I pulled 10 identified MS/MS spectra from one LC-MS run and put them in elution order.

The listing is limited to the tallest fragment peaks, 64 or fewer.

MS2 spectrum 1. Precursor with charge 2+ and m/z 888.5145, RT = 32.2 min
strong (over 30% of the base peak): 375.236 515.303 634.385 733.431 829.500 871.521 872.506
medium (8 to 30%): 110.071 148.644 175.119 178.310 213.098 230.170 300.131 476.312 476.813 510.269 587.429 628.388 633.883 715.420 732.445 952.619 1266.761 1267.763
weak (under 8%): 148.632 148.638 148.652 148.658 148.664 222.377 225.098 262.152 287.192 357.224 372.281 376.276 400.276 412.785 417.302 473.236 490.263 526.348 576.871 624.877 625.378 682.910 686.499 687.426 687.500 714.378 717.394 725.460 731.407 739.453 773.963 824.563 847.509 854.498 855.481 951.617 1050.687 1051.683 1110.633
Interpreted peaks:
- y2, 213.10
- y3, 300.13
- y5, 510.27
- b1, 587.43
- b2, 686.50
- b4, 951.62
- b5, 1050.69
- b7, 1266.76
- b7 2+, 633.88
- b7-H2O 2+, 624.88
- b10-NH3 2+, 773.96
- imm H, 110.07
- whole tag, 230.17
- b5 13C, 1051.68
Interpretation: [TMT6plex]-K[TMT6plex]VHQVTDPLSHG 0.90
Calculated monoisotopic mass: 1775.0096 Da
Cleavages seen: 7 of 11
Order not shown by the fragments: H3-Q4, T6-D7, P8-L9, H11-G12

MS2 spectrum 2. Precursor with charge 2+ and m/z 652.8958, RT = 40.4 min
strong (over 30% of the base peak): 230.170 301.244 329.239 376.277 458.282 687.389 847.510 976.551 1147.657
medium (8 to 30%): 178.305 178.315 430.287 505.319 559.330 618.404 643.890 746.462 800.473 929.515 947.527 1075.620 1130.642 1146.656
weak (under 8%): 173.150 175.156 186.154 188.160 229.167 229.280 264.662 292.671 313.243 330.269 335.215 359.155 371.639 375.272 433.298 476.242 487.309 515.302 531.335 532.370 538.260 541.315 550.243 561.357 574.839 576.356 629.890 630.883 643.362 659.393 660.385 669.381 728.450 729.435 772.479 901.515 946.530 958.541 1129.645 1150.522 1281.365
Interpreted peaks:
- y1, 376.28
- y2, 505.32
- y3, 618.40
- y4, 746.46
- y5, 847.51
- y6, 976.55
- b1, 329.24
- b2, 458.28
- b3, 559.33
- b4, 687.39
- b5, 800.47
- b6, 929.52
- y2-H2O, 487.31
- y4-H2O, 728.45
- y4-NH3, 729.44
- y6-H2O, 958.54
- b3-H2O, 541.32
- b4-H2O, 669.38
- a1, 301.24
- a2, 430.29
- a3, 531.34
- a4, 659.39
- a5, 772.48
- a6, 901.52
- precursor-H2O 2+, 643.89
- int. ETQ, 359.16
- whole tag, 230.17
Interpretation: [TMT6plex]-VETQLEK[TMT6plex] 0.99
Calculated monoisotopic mass: 1303.7753 Da
Cleavages seen: 6 of 6
Order not shown by the fragments: none

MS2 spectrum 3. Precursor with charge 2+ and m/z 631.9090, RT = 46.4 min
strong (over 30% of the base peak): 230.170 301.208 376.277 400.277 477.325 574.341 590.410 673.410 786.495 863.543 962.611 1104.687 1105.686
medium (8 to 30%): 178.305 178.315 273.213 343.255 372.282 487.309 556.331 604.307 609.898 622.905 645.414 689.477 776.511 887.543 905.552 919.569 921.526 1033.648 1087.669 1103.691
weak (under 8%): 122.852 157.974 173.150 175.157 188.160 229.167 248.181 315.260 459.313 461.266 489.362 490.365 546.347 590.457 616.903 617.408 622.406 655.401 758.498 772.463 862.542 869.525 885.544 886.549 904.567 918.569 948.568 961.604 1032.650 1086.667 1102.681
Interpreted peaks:
- y1, 376.28
- y2, 477.33
- y3, 590.41
- y4, 689.48
- y5, 776.51
- y6, 863.54
- y7, 962.61
- b1, 301.21
- b2, 400.28
- b3, 487.31
- b4, 574.34
- b5, 673.41
- b6, 786.50
- b7, 887.54
- y5-H2O, 758.50
- b4-H2O, 556.33
- b5-H2O, 655.40
- b7-H2O, 869.53
- a1, 273.21
- a2, 372.28
- a3, 459.31
- a4, 546.35
- a5, 645.41
- precursor-H2O 2+, 622.91
- whole tag, 230.17
Interpretation: [TMT6plex]-AVSSVITK[TMT6plex] 0.99
Calculated monoisotopic mass: 1261.8011 Da
Cleavages seen: 7 of 7
Order not shown by the fragments: none

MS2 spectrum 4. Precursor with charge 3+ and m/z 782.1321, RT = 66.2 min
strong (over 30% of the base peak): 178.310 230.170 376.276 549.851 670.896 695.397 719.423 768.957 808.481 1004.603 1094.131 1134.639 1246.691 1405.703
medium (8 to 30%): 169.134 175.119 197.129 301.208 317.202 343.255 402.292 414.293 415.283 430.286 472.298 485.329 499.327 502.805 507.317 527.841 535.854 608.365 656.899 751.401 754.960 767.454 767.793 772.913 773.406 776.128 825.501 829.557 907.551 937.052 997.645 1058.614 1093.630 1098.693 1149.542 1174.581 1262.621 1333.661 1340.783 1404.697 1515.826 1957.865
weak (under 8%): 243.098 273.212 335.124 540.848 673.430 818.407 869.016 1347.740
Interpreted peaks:
- y1, 376.28
- y2, 507.32
- y3, 608.37
- y4, 695.40
- y5, 808.48
- y6, 907.55
- y7, 1004.60
- y7 2+, 502.81
- y9, 1246.69
- y10, 1347.74
- y12, 1515.83
- y13 2+, 937.05
- b1, 343.26
- b2, 472.30
- b3, 829.56
- b3 2+, 415.28
- b5, 997.65
- b5 2+, 499.33
- b6, 1098.69
- b6 2+, 549.85
- b8, 1340.78
- b8 2+, 670.90
- b9 2+, 719.42
- b10 2+, 768.96
- b11 2+, 825.50
- b12 2+, 869.02
- b6-H2O 2+, 540.85
- precursor-H2O 3+, 776.13
- int. PV-CO, 169.13
- int. PV, 197.13
- int. P[Oxidation]E, 243.10
- whole tag, 230.17
Interpretation: [TMT6plex]-LEK[TMT6plex]PATP[Oxidation]EPVISTMK[TMT6plex] 0.98
Calculated monoisotopic mass: 2343.3692 Da
Cleavages seen: 12 of 14
Order not shown by the fragments: P4-A5, P7-E8

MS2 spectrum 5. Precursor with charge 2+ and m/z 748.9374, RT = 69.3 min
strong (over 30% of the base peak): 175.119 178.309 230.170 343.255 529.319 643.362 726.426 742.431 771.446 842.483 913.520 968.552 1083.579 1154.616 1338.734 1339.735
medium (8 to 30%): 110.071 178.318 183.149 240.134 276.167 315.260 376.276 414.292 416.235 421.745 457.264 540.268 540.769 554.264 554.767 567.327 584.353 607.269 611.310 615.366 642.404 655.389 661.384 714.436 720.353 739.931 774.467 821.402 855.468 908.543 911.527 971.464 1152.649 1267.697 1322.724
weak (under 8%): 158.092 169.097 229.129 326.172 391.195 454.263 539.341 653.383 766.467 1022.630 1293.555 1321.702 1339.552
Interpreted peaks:
- y1, 175.12
- y6, 584.35
- y7, 655.39
- y8, 726.43
- y9, 855.47
- y10, 968.55
- y11, 1083.58
- y12, 1154.62
- b1, 343.26
- b2, 414.29
- b3, 529.32
- b4, 642.40
- b5, 771.45
- b6, 842.48
- b7, 913.52
- b10, 1152.65
- y1-NH3, 158.09
- y2-NH3, 229.13
- y6-NH3, 567.33
- a1, 315.26
- precursor-H2O 2+, 739.93
- int. AP, 169.10
- int. AAP, 240.13
- whole tag, 230.17
Interpretation: [TMT6plex]-LADLEAAPAAVAR 0.99
Calculated monoisotopic mass: 1495.8561 Da
Cleavages seen: 9 of 12
Order not shown by the fragments: P8-A10, V11-A12

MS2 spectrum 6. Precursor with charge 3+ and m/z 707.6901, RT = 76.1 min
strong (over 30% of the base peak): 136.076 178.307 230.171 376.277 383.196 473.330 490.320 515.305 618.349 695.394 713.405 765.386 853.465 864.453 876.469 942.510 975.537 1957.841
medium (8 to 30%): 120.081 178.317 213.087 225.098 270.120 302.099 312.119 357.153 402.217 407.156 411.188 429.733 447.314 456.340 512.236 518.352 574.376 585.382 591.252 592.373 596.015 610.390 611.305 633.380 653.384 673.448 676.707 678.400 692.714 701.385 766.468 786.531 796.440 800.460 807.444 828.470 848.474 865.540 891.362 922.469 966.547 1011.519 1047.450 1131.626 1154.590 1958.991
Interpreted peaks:
- y1, 376.28
- y2, 490.32
- y4, 678.40
- y5, 807.44
- y6, 922.47
- b4, 618.35
- b5, 765.39
- b6, 864.45
- b7, 1011.52
- b5-CH4SO, 701.39
- b6-CH4SO, 800.46
- imm F, 120.08
- whole tag, 230.17
Interpretation: [TMT6plex]-GMSIM[Oxidation]VFSTDESTNK[TMT6plex] 0.98
Calculated monoisotopic mass: 2120.0535 Da
Cleavages seen: 9 of 14
Order not shown by the fragments: G1-I4, S8-T9, S12-T13

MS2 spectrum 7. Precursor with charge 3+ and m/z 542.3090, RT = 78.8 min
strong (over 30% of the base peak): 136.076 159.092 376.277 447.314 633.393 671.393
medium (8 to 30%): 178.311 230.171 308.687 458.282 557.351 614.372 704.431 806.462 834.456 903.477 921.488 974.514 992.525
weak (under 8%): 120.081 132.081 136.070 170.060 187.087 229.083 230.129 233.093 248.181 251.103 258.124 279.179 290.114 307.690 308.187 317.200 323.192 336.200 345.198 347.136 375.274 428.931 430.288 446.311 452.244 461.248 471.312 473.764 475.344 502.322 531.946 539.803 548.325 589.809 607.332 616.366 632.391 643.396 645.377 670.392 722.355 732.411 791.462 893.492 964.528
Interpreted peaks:
- y1, 376.28
- y2, 447.31
- y3, 633.39
- y3 2+, 317.20
- y4, 704.43
- y5, 791.46
- b1, 345.20
- b2, 458.28
- b3, 557.35
- b4, 614.37
- b5, 671.39
- b6, 834.46
- b7, 921.49
- b8, 992.53
- y3-NH3, 616.37
- y3-NH3 2+, 308.69
- b7-H2O, 903.48
- b8-H2O, 974.51
- a2, 430.29
- a5, 643.40
- a6, 806.46
- a7, 893.49
- a8, 964.53
- int. AW-CO, 230.13
- int. YS-H2O, 233.09
- int. YS, 251.10
- int. AW, 258.12
- imm Y, 136.08
- imm W, 159.09
- whole tag, 230.17
Interpretation: [TMT6plex]-DIVGGYSAWAK[TMT6plex] 0.99
Calculated monoisotopic mass: 1623.9026 Da
Cleavages seen: 10 of 10
Order not shown by the fragments: none

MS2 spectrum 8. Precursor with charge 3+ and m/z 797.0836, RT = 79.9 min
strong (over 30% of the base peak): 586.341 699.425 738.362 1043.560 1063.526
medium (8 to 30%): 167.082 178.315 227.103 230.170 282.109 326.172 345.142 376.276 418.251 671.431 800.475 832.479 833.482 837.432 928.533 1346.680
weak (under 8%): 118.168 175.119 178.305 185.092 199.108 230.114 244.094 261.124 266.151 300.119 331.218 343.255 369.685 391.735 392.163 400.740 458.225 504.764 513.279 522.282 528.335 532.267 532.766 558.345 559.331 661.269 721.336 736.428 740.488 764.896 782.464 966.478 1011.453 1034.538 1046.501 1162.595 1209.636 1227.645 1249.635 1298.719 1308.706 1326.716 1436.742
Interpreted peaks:
- y1, 175.12
- y6, 738.36
- y6 2+, 369.69
- y7, 837.43
- y8, 966.48
- y9, 1063.53
- y9 2+, 532.27
- y10, 1162.60
- y11, 1249.64
- y12, 1346.68
- b1, 331.22
- b2, 418.25
- b4, 586.34
- b5, 699.43
- b6, 800.48
- b7, 928.53
- b8, 1043.56
- b10, 1227.65
- b11, 1326.72
- y6-NH3, 721.34
- y9-NH3, 1046.50
- b6-H2O, 782.46
- b10-H2O, 1209.64
- b11-H2O, 1308.71
- a4, 558.35
- a5, 671.43
- a11, 1298.72
- int. SP-H2O, 167.08
- int. SP, 185.09
- int. PE-CO, 199.11
- int. PE, 227.10
- int. TQ, 230.11
- int. QD, 244.09
- int. PY, 261.12
- int. DPS-H2O, 282.11
- int. DPS, 300.12
- int. VPE, 326.17
- int. TQD, 345.14
- int. PYM, 392.16
- int. LTQD, 458.23
- whole tag, 230.17
- y9 2+ 13C, 532.77
Interpretation: [TMT6plex]-TSPALTQDPSVPEVPYMTAR 0.99
Calculated monoisotopic mass: 2388.2198 Da
Cleavages seen: 14 of 19
Order not shown by the fragments: P3-A4, P15-A19

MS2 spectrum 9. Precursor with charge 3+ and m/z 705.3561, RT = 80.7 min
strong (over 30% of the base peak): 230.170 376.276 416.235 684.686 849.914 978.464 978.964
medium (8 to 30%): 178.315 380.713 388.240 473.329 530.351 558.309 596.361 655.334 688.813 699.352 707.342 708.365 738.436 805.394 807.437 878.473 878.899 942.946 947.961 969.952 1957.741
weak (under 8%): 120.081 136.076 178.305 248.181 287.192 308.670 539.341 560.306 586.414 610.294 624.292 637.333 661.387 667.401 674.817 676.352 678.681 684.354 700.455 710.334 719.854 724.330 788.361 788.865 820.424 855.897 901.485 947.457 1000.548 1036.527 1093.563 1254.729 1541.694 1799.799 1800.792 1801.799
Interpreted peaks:
- y5, 637.33
- y6, 708.37
- y7, 807.44
- y8, 878.47
- y10, 1093.56
- b3, 560.31
- b4, 707.34
- b5, 820.42
- precursor-H2O 3+, 699.35
- imm F, 120.08
- whole tag, 230.17
Interpretation: [TMT6plex]-AVC[Carbamidomethyl]M[Oxidation]ISNNTAVAEVFSR 0.90
Calculated monoisotopic mass: 2113.0499 Da
Cleavages seen: 8 of 16
Order not shown by the fragments: A1-C3, S6-N7, N8-T9, E13-R17

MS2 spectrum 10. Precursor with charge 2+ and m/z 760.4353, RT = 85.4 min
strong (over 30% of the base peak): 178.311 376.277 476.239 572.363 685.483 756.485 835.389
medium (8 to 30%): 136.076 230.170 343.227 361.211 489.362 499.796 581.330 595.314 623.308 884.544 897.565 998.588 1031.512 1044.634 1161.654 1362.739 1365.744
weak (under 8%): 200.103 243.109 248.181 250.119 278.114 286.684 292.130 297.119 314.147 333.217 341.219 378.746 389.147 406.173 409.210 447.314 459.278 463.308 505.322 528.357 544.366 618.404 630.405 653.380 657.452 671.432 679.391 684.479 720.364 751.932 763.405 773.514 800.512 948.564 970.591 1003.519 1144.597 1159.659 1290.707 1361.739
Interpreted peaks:
- y1, 376.28
- y2, 489.36
- y4, 685.48
- y5, 800.51
- y6, 897.57
- y7, 1044.63
- y8, 1159.66
- b1, 361.21
- b2, 476.24
- b3, 623.31
- b4, 720.36
- b5, 835.39
- b7, 1031.51
- b8, 1144.60
- a1, 333.22
- a3, 595.31
- a7, 1003.52
- int. PDPV, 409.21
- whole tag, 230.17
Interpretation: [TMT6plex]-MDFPDPVIK[TMT6plex] 0.99
Calculated monoisotopic mass: 1518.8522 Da
Cleavages seen: 7 of 8
Order not shown by the fragments: P6-V7

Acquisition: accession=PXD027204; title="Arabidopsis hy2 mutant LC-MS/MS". Sample organism: Arabidopsis thaliana. The study asks how the phytochromobilin synthase gene HY2 takes part in the salt stress response of Arabidopsis. Seedlings of wild type (Col-4) and the hy2 mutant were treated with 200 mM NaCl or water (mock) for 5 h. Proteins were compared by TMT6-labelled quantitative proteomics with peptide pre-fractionation. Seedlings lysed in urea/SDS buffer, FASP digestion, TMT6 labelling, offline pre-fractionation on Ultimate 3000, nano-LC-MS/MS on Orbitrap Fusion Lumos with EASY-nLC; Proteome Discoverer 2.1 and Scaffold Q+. Recorded for this sample: strain: Col-4; material: seedlings; genotype: wild type; medium: half-strength Murashige and Skoog, 1% sucrose, agar; fraction: 5. Digest: trypsin. Fragmentation by HCD; spectra measured on Orbitrap Fusion Lumos.